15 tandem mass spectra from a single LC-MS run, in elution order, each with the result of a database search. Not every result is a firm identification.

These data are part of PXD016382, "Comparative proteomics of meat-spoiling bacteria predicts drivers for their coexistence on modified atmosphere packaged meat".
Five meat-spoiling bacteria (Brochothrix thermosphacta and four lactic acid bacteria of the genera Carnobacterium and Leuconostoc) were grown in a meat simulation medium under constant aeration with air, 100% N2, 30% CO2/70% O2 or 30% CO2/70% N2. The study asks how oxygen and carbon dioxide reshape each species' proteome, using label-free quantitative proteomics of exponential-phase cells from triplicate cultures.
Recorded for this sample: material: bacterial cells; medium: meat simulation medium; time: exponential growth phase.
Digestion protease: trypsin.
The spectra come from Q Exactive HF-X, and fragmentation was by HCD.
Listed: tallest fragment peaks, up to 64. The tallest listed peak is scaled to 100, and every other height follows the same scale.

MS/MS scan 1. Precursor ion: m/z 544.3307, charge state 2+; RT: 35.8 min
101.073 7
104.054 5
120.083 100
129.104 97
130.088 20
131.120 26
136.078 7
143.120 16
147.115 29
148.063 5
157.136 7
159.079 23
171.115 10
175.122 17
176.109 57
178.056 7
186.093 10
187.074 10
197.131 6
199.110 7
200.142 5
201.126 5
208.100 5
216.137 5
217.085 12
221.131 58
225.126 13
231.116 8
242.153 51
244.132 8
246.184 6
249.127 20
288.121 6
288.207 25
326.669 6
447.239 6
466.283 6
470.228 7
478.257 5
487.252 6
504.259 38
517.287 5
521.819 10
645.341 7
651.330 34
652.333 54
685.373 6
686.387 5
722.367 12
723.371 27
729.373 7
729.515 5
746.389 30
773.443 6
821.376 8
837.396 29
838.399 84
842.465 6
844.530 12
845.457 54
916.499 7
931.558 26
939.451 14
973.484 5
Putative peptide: (cam)-VSDKIEIVK
Probability: 0.70
Could also be: another sequence or form, 0.30
What each peak is:
- a1, 129.104
- y1-NH3, 130.088
- y1, 147.115
- a2, 216.137
- b2, 244.132
- y2, 246.184
- y8++, 466.283
- b4-NH3, 470.228
- b7, 842.465
- y7, 844.530
- y8, 931.558

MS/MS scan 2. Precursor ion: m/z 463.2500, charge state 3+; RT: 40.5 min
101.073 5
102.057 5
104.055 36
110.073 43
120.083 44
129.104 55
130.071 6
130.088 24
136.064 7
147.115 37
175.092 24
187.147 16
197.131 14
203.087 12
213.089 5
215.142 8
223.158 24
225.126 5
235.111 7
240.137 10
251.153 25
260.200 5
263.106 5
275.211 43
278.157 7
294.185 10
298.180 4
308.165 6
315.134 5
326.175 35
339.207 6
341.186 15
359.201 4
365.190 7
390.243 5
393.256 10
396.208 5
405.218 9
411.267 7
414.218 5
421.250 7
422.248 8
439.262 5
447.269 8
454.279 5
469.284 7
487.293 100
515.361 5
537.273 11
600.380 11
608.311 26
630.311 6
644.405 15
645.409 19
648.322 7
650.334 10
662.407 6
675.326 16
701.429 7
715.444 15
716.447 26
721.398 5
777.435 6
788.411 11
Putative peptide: AQKVEE(-h2o)IADQFK
Probability: 0.45
Could also be: AQKVE(-h2o)EIADQFK, 0.45; another sequence or form, 0.10
What each peak is (first sequence):
- imm. Q, 101.073
- imm. E, 102.057
- imm. F, 120.083
- y1-H2O, 129.104
- y1-NH3, 130.088
- y1, 147.115
- y2, 294.185
- y3-NH3, 405.218
- y3, 422.248
- y4, 537.273
- y5, 608.311
- y6, 721.398

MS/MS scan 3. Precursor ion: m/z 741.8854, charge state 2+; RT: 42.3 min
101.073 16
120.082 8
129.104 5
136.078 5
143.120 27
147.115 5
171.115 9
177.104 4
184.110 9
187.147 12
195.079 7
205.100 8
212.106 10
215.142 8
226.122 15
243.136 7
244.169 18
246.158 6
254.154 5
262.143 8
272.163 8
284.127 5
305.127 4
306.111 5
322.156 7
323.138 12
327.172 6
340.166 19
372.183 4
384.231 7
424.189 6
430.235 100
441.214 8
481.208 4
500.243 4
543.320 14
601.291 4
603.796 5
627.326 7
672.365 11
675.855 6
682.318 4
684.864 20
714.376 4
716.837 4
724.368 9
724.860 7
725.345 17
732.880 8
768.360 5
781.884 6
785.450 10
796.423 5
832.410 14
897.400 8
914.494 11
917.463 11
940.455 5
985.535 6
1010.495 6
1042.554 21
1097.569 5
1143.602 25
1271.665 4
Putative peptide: NPQTGAEIEIPAS(fo)K
Probability: 0.90
Elemental formula: C63H103N17O24 | Intensity explained: 63% | Protein match: DNA-binding protein HU (KII88_07705, A0AB35G0M5)
What each peak is:
- imm. Q, 101.073
- y1-H2O, 129.104
- y1, 147.115
- a2, 184.110
- b2-NH3, 195.079
- b2, 212.106
- internal EI-CO, 215.142
- internal PQ, 226.122
- internal EI, 243.136
- y2, 262.143
- internal PAS(fo), 284.127
- b3-H2O, 322.156
- b3-NH3, 323.138
- internal PQT, 327.172
- b3, 340.166
- internal EIE, 372.183
- b4-NH3, 424.189
- y4, 430.235
- b4, 441.214
- b5-NH3, 481.208
- y5, 543.320
- y12-H2O++, 627.326
- y6, 672.365
- y13-H2O++, 675.855
- y13++, 684.864
- parent-H2O++, 732.880
- y7, 785.450
- y8, 914.494
- b9, 940.455
- y9, 985.535
- y10, 1042.554
- y11, 1143.602
- y12, 1271.665

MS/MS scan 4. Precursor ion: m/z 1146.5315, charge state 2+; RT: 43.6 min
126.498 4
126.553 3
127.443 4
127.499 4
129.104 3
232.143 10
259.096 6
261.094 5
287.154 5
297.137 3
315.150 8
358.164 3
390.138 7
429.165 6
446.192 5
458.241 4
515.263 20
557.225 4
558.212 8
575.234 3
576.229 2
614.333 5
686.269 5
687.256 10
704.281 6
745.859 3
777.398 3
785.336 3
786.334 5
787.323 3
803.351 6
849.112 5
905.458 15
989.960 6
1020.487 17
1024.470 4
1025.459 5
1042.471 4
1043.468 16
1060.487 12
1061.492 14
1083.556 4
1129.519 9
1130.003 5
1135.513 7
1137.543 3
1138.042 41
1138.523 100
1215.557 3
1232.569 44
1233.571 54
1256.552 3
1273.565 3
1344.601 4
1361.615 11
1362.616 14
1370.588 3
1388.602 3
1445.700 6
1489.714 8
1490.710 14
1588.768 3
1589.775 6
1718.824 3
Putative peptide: QWMEEVKEPN(deam)DQYVGPEGR
Probability: 0.99
Elemental formula: C99H146N26O35S | Intensity explained: 60%
What each peak is:
- y2, 232.143
- internal EE, 259.096
- internal ME, 261.094
- a2, 287.154
- b2-H2O, 297.137
- b2, 315.150
- internal EEV, 358.164
- internal MEE, 390.138
- b3-NH3, 429.165
- b3, 446.192
- y4, 458.241
- y5, 515.263
- b4-H2O, 557.225
- b4-NH3, 558.212
- b4, 575.234
- y6, 614.333
- b5-H2O, 686.269
- b5-NH3, 687.256
- b5, 704.281
- y7, 777.398
- b6-H2O, 785.336
- b6, 803.351
- y8, 905.458
- y9, 1020.487
- b8-H2O, 1042.471
- b8-NH3, 1043.468
- b8, 1060.487
- b8 13C, 1061.492
- y10, 1135.513
- y11, 1232.569
- y11 13C, 1233.571
- y12, 1361.615
- y12 13C, 1362.616
- y13, 1489.714
- y13 13C, 1490.710
- y14, 1588.768

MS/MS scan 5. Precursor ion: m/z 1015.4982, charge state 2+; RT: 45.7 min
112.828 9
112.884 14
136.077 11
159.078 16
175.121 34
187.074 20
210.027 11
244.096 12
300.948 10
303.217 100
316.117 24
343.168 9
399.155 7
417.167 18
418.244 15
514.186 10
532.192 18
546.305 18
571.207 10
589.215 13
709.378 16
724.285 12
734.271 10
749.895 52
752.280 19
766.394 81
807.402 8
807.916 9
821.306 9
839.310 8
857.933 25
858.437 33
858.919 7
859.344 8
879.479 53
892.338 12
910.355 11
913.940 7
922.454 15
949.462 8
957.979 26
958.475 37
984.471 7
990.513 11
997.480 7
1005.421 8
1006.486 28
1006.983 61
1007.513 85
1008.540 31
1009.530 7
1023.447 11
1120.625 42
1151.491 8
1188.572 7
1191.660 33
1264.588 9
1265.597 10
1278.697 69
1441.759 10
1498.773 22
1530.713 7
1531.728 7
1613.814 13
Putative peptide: N(deam)AETDGYSALQLGYQDKR
Probability: 0.90
Elemental formula: C86H132N24O33 | Intensity explained: 83%
What each peak is:
- imm. Y, 136.077
- a2, 159.078
- y1, 175.121
- b2, 187.074
- internal QD, 244.096
- y2, 303.217
- b3, 316.117
- b4-H2O, 399.155
- b4, 417.167
- y3, 418.244
- b5-H2O, 514.186
- b5, 532.192
- y4, 546.305
- b6-H2O, 571.207
- b6, 589.215
- y5, 709.378
- a7, 724.285
- b7-H2O, 734.271
- y13++, 749.895
- b7, 752.280
- y6, 766.394
- y14++, 807.402
- b8-H2O, 821.306
- b8, 839.310
- y15++, 857.933
- y15++ 13C, 858.437
- y7, 879.479
- b9-H2O, 892.338
- b9, 910.355
- y16-NH3++, 913.940
- y16++, 922.454
- y17-NH3++, 949.462
- y17++, 957.979
- y17++ 13C, 958.475
- y8-NH3, 990.513
- b10-H2O, 1005.421
- parent-H2O++, 1006.486
- parent-NH3++, 1006.983
- b10, 1023.447
- y9, 1120.625
- b11, 1151.491
- y10, 1191.660
- b12, 1264.588
- b12 13C, 1265.597
- y11, 1278.697
- y12, 1441.759
- y13, 1498.773
- y14, 1613.814

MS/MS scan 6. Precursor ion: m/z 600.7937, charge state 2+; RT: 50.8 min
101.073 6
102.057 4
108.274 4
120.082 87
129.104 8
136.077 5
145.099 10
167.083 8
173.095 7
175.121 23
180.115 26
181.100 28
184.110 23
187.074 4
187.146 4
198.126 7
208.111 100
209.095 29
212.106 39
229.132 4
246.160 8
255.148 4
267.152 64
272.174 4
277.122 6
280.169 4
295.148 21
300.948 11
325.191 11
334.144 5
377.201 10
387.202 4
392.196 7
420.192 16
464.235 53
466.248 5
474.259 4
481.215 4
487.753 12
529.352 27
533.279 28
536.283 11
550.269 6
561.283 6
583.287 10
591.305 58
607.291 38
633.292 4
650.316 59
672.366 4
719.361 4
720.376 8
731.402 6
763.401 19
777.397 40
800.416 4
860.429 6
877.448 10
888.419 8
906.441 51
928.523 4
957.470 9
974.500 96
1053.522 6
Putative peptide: FFEGLGYS(fo)PR
Probability: 0.90
Elemental formula: C57H77N13O16 | Intensity explained: 31%
What each peak is:
- imm. E, 102.057
- imm. F, 120.082
- imm. Y, 136.077
- y1, 175.121
- y2-NH3, 255.148
- a2, 267.152
- y2, 272.174
- b2, 295.148
- internal FEG, 334.144
- y3, 387.202
- b4, 481.215
- y4, 550.269
- y5, 607.291
- y6, 720.376
- y7, 777.397
- y8, 906.441

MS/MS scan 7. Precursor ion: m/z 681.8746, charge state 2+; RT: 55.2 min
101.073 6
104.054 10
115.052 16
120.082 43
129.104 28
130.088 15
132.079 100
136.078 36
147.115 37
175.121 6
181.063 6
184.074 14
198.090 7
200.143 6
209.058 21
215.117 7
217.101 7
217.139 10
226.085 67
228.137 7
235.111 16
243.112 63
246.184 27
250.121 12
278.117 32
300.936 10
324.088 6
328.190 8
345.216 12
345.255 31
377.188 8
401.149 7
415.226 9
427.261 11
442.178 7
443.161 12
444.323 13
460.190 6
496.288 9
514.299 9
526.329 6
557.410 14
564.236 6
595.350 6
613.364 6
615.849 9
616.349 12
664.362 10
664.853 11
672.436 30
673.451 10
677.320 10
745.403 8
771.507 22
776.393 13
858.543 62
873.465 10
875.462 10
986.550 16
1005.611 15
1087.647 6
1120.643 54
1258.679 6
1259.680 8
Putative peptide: NQN(deam)FSVDLVVVK
Probability: 0.99
Elemental formula: C61H99N15O20 | Intensity explained: 54% | Protein match: DUF2969 family protein (KII88_08630, A0AB35G181)
What each peak is:
- imm. Q, 101.073
- imm. F, 120.082
- y1-H2O, 129.104
- y1-NH3, 130.088
- y1, 147.115
- a2, 215.117
- internal FS-H2O, 217.101
- b2-NH3, 226.085
- internal FS, 235.111
- b2, 243.112
- y2, 246.184
- internal VDL, 328.190
- y3, 345.255
- internal SVDL, 415.226
- internal VDLV, 427.261
- y4, 444.323
- y5, 557.410
- y11-H2O++, 615.849
- y11-H2O++ 13C, 616.349
- y6, 672.436
- y7, 771.507
- y8, 858.543
- y9, 1005.611
- y10, 1120.643

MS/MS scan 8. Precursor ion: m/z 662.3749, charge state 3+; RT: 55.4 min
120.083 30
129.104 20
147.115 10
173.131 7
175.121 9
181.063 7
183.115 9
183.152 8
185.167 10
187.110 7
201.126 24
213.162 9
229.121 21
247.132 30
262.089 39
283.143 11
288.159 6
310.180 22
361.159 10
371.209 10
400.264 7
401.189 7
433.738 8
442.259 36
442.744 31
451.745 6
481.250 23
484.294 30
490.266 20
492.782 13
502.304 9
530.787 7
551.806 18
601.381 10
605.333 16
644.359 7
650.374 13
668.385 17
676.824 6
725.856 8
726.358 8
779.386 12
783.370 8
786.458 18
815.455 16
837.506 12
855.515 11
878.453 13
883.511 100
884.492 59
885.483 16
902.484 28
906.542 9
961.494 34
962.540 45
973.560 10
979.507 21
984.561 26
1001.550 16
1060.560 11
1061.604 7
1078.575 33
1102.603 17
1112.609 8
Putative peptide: RVDIPSFSVTPGQVIS(fo)VR
Probability: 0.85
Could also be: another sequence or form, 0.15
Elemental formula: C88H145N25O27 | Intensity explained: 42% | Protein match: Small ribosomal subunit protein uS4 (rpsD, A0AB35G0T1)
What each peak is:
- imm. F, 120.083
- y1, 175.121
- internal PGQ, 283.143
- internal SVT, 288.159
- b3, 371.209
- y8++, 442.259
- b8-H2O++, 442.744
- b8++, 451.745
- b4, 484.294
- y9++, 492.782
- y4, 502.304
- b10++, 551.806
- b6-H2O, 650.374
- b6, 668.385
- y7, 786.458
- b7, 815.455
- y8, 883.511
- b8, 902.484
- a9, 973.560
- y9, 984.561
- b9, 1001.550
- b10, 1102.603

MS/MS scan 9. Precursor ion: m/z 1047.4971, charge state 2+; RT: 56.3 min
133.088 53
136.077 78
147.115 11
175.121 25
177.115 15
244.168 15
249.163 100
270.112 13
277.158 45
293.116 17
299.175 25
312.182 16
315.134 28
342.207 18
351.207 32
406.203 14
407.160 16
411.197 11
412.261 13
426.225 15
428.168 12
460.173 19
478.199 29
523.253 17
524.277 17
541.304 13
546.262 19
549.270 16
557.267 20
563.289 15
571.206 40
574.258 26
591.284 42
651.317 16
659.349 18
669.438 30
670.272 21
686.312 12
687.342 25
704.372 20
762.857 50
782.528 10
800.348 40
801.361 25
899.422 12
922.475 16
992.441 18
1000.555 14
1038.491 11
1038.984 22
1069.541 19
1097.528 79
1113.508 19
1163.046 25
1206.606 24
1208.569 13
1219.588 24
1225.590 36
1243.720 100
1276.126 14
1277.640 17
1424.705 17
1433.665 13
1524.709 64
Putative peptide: (+26)-ENGEDVFAHFSAIQGDGFK
Probability: 0.90
Intensity explained: 19% | Protein match: Cold-shock protein (KII88_07250, A0AB35G037)
What each peak is:
- y1, 147.115
- b2, 270.112
- y2-NH3, 277.158
- y3, 351.207
- y5, 523.253
- b5, 571.206
- y6, 651.317
- b6, 670.272
- y9, 922.475
- parent-H2O++, 1038.491
- parent-NH3++, 1038.984
- y10, 1069.541
- y11, 1206.606
- y12, 1277.640
- y13, 1424.705

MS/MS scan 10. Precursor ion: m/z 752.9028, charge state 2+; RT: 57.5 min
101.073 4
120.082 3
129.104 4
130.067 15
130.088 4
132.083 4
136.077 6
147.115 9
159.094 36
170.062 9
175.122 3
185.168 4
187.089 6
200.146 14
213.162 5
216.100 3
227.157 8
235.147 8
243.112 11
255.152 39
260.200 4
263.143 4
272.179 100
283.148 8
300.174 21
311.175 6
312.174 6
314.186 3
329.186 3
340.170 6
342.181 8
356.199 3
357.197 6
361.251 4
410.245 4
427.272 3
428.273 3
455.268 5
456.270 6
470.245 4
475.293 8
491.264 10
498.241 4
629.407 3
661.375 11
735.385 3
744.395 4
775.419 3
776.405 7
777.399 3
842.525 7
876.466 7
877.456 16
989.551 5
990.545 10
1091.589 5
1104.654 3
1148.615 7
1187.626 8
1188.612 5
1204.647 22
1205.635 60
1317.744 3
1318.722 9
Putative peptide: WLGGTLTN(deam)WNTIK
Probability: 0.98
Elemental formula: C70H105N17O20 | Intensity explained: 56%
What each peak is:
- y1-H2O, 129.104
- y1-NH3, 130.088
- y1, 147.115
- imm. W, 159.094
- internal NT, 216.100
- y2, 260.200
- a2, 272.179
- b2, 300.174
- internal NTI-H2O, 311.175
- internal NTI, 329.186
- b3, 357.197
- y3, 361.251
- y4, 475.293
- y5, 661.375
- parent-NH3++, 744.395
- y6, 776.405
- y7, 877.456
- y8, 990.545
- y9, 1091.589
- y10, 1148.615
- y11-H2O, 1187.626
- y11-NH3, 1188.612
- y11, 1205.635
- y12, 1318.722

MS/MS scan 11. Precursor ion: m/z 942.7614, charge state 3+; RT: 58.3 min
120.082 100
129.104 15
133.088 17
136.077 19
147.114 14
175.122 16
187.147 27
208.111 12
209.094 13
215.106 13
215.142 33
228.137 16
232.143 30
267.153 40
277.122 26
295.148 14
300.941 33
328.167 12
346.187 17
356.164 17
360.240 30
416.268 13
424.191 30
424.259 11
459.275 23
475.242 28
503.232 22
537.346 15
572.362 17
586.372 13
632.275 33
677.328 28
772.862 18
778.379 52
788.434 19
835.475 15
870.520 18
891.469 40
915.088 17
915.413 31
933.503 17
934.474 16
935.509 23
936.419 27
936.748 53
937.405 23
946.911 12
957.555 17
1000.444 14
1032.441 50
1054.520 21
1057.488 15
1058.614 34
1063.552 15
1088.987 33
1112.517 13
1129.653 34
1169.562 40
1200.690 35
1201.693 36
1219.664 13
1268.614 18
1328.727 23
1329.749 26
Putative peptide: QPFFELGDMTDEM(ox)VDYLTSDDGRK with an M+1 precursor
Probability: 0.70
Could also be: QPFFELGDM(ox)TDEMVDYLTSDDGRK with an M+1 precursor, 0.15; another sequence or form, 0.15
What each peak is (first sequence):
- imm. F, 120.082
- y1-H2O, 129.104
- imm. Y, 136.077
- y1, 147.114
- internal LT-CO, 187.147
- b2-H2O, 208.111
- b2-NH3, 209.094
- internal VD, 215.106
- internal LT, 215.142
- internal FF-CO, 267.153
- internal FE, 277.122
- internal FF, 295.148
- b3-NH3, 356.164
- y3, 360.240
- internal FFE, 424.191
- b4-NH3, 503.232
- b5-NH3, 632.275
- y6, 677.328
- y13++, 772.862
- y7, 778.379
- y8, 891.469
- parent-H2O+++, 936.419
- parent-NH3+++, 936.748
- y16-H2O++, 937.405
- y18-CH4SO++, 1000.444
- y18++, 1032.441
- y9, 1054.520
- y19++, 1088.987
- y10, 1169.562
- y11, 1268.614

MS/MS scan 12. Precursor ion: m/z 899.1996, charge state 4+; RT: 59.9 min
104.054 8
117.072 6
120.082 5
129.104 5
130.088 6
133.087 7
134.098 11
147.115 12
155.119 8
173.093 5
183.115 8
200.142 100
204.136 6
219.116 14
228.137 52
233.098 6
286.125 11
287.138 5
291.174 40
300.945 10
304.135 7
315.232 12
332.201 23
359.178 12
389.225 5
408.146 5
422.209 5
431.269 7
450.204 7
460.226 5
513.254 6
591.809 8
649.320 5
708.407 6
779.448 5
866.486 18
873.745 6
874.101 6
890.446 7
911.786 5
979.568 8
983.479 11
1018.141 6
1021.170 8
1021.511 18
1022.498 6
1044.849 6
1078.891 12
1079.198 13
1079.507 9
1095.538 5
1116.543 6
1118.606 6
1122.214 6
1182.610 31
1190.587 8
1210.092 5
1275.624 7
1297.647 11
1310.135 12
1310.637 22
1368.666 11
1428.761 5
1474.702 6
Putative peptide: NIMTAIDTIAETQGHTIAYDELGNTHTYEQLK with an M+2 precursor
Probability: 0.90
Elemental formula: C155H243N41O55S | Intensity explained: 49%
What each peak is:
- imm. M, 104.054
- y1-H2O, 129.104
- y1-NH3, 130.088
- y1, 147.115
- a2, 200.142
- b2, 228.137
- internal MTA-H2O, 286.125
- internal TQG, 287.138
- internal MTA, 304.135
- b3, 359.178
- internal YDE, 408.146
- b4, 460.226
- b5-H2O, 513.254
- y23+++, 873.745
- y26+++, 983.479
- y27+++, 1021.170
- y27+++ 13C, 1021.511
- y28+++, 1044.849
- y19++, 1095.538
- y9-NH3, 1116.543
- y30+++, 1122.214
- y10, 1190.587
- y21++, 1210.092
- y23++, 1310.135
- y23++ 13C, 1310.637
- y26++, 1474.702

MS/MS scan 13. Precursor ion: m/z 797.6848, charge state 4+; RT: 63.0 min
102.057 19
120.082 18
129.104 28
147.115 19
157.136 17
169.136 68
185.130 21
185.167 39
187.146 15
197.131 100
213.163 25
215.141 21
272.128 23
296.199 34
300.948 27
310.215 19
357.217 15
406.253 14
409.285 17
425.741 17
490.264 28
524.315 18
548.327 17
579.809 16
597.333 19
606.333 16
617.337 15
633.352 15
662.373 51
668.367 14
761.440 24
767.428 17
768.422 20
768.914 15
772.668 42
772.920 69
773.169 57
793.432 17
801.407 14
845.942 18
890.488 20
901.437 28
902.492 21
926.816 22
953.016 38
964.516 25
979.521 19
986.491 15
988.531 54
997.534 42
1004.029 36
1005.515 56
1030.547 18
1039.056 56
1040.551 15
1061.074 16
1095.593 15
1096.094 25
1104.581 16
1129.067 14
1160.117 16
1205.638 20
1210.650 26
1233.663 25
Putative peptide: VPVIDGSVTELTATLEKEVTVDEVNAAMKK with an M+1 precursor
Probability: 0.98
Elemental formula: C138H236N34O49S | Intensity explained: 70%
What each peak is:
- imm. E, 102.057
- y1-H2O, 129.104
- y1, 147.115
- a2, 169.136
- internal VI-CO, 185.167
- internal LT-CO, 187.146
- b2, 197.131
- internal VI, 213.163
- internal LT, 215.141
- b3, 296.199
- internal PVI, 310.215
- internal KEV, 357.217
- y3, 406.253
- b4, 409.285
- b5, 524.315
- y5, 548.327
- y6, 662.373
- b7, 668.367
- y7, 761.440
- b8, 767.428
- y29++++, 772.668
- y14-NH3++, 772.920
- y15++, 845.942
- y8, 890.488
- y16++, 902.492
- y26+++, 926.816
- y17++, 953.016
- y27+++, 964.516
- b10-H2O, 979.521
- y18++, 988.531
- b10, 997.534
- y9, 1005.515
- y19-NH3++, 1030.547
- y19++, 1039.056
- y20++, 1095.593
- y20++ 13C, 1096.094
- y10, 1104.581
- y21++, 1160.117
- y11, 1205.638
- y22++, 1210.650

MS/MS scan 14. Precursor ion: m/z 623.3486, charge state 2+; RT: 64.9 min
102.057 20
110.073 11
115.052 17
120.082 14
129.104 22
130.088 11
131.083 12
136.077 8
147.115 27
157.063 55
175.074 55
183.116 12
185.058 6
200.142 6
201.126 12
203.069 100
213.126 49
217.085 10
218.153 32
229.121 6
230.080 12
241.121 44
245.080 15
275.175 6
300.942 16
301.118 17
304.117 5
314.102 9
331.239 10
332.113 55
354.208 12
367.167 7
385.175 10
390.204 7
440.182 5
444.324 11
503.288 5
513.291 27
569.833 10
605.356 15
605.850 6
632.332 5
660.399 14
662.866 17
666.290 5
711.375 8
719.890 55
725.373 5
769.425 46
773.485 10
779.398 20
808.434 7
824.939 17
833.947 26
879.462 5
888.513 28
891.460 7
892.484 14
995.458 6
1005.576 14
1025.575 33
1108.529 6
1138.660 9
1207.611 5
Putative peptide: (+26)-DVLLFELDQK
Probability: 0.75
Could also be: another sequence or form, 0.25
What each peak is:
- imm. E, 102.057
- imm. F, 120.082
- y1-H2O, 129.104
- y1-NH3, 130.088
- y1, 147.115
- a2, 213.126
- b2, 241.121
- y2, 275.175
- b3, 354.208
- y3, 390.204
- y4, 503.288
- y5, 632.332
- y6, 779.398
- y7, 892.484
- y8, 1005.576

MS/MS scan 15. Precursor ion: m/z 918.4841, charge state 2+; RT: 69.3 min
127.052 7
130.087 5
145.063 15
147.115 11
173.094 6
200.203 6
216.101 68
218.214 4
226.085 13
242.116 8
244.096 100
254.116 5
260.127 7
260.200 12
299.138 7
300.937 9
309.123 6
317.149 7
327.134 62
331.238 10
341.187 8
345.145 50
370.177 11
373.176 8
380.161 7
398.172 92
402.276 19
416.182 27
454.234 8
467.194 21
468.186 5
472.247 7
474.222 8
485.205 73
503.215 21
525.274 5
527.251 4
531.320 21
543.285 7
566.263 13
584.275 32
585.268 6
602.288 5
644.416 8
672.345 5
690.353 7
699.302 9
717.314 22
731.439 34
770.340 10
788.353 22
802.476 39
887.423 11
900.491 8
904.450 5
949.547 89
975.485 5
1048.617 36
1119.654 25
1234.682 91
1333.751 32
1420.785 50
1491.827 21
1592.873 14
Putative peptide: (cam)-DATASVDAVFASIEAALK
Probability: 0.65
Could also be: D(cam)ATASVDAVFASIEAALK, 0.05; another sequence or form, 0.30
What each peak is (first sequence):
- y1-NH3, 130.087
- a1, 145.063
- y1, 147.115
- internal AT, 173.094
- a2, 216.101
- b2-H2O, 226.085
- internal TAS-H2O, 242.116
- b2, 244.096
- internal TAS, 260.127
- y2, 260.200
- a3, 317.149
- b3-H2O, 327.134
- y3, 331.238
- b3, 345.145
- internal ASVD, 373.176
- b4-H2O, 398.172
- y4, 402.276
- b4, 416.182
- b5-H2O, 485.205
- b5, 503.215
- y5, 531.320
- b6-H2O, 584.275
- b6, 602.288
- b7-H2O, 699.302
- b7, 717.314
- y7, 731.439
- b8-H2O, 770.340
- b8, 788.353
- y8, 802.476
- b9, 887.423
- y9, 949.547
- y10, 1048.617
- y11, 1119.654
- y12, 1234.682
- y13, 1333.751
- y14, 1420.785
- y15, 1491.827
- y16, 1592.873